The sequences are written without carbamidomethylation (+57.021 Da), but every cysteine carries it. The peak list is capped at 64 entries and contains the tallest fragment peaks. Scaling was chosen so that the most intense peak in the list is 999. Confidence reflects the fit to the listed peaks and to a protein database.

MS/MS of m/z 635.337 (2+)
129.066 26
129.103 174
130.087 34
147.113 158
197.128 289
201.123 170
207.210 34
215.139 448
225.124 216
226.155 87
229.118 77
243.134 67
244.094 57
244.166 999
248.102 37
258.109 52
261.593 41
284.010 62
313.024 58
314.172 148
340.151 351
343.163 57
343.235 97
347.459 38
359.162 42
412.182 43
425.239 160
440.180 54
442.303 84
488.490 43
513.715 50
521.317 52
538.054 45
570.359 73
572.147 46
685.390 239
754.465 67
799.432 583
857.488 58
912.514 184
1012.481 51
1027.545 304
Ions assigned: 129.103 y1-H2O, 130.087 y1-NH3, 147.113 y1, 197.128 internal VP, 201.123 internal LD-CO, 215.139 a2, 225.124 b2-H2O, 226.155 y2-H2O, 229.118 internal LD, 243.134 b2, 244.094 internal N(+0.98)Q, 244.166 y2, 340.151 b3-H2O, 343.163 internal DIN, 343.235 y3, 442.303 y4, 570.359 y5, 685.390 y6, 799.432 y7, 912.514 y8, 1027.545 y9
Rank 1: ELDINN(+0.98)QVVPK (confidence 0.95)
Modified residues: deamidation on N6
Molecular formula: C55H92N14O20
Theoretical neutral mass: 1268.6612 Da
Share of listed intensity explained: 80%
From protein: Protein GOLM2 (GOLM2, Q6P4E1)
Location: 205-215
Taxon: Homo sapiens
Precursor neutral mass: 1268.659 Da
Order not fixed by the main ion series: E1-L2

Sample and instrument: This sample is of Homo sapiens origin. Cleaved with trypsin. Fragmentation: HCD.